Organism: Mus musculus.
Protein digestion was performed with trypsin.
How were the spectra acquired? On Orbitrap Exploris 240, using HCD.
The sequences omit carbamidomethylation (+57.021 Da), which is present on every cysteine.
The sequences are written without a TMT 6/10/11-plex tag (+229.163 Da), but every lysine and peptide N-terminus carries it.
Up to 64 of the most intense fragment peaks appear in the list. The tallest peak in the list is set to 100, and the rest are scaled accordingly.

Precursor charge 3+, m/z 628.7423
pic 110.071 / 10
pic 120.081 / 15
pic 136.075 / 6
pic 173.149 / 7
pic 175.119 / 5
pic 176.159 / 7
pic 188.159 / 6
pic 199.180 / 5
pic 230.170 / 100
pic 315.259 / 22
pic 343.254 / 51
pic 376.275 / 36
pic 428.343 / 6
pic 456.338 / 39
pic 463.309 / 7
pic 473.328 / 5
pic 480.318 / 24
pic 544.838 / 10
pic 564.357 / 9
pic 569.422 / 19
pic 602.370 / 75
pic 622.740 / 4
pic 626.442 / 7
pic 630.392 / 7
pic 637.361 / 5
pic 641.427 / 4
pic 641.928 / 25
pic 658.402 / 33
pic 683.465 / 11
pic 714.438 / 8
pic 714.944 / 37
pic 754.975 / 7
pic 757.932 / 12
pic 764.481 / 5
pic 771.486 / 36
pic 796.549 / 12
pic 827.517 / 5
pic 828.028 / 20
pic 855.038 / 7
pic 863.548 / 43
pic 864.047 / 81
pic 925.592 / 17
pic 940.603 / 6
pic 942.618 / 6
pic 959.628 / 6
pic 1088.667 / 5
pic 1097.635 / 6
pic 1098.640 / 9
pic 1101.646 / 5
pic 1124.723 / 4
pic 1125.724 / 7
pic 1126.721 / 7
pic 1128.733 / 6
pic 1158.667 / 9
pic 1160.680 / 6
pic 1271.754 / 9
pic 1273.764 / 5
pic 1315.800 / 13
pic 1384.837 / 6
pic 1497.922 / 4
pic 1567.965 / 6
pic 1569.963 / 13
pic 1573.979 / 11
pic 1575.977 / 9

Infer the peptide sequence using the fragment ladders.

The precursor ion (m/z 628.7423, charge 3+) has a neutral mass of 1883.205 Da.

y ladder (C-terminus first), start = water + proton (19.018):
y1 376.275: +357.257 = K(+229.16)
y3 602.370: +226.095 = a gap consistent with E + P
y4 959.628: +357.258 = K(+229.16)
y5 1088.667: +129.039 = E
y(n) 1315.800: +227.133 = a gap consistent with A + R, or L/I + N, or Q + V
Delta mass, final y ion to intact peptide (MH+): 568.41 = a stretch of undetermined residues

From the N-terminus, the b series, with one proton (1.007) as its origin:
b1 343.254: +342.247 = L/I with the terminal +229.16
b2 456.338: +113.084 = L/I
b3 569.422: +113.084 = L/I
b4 626.442: +57.020 = G
b5 683.465: +57.023 = G
b6 796.549: +113.084 = L/I
b7 925.592: +129.043 = E

Combined: LLLGGLEK[226.095]K. These steps give only the mass of each gap. Any L could be I.

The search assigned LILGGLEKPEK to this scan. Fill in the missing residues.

Gap 226.095 -> PE (226.095)
Calculated mass 1883.206 Da; observed 1883.205 Da.

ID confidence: 0.99
Peak assignments: 376.28 y1, 602.37 y3, 959.63 y4, 480.32 y4^2, 1088.67 y5, 544.84 y5^2, 1315.80 y8, 658.40 y8^2, 714.94 y9^2, 771.49 y10^2, 343.25 b1, 456.34 b2, 569.42 b3, 626.44 b4, 683.47 b5, 796.55 b6, 925.59 b7, 641.93 b8^2, 754.98 b10^2, 315.26 a1, 428.34 a2, 622.74 parent-H2O^3, 230.17 tag ion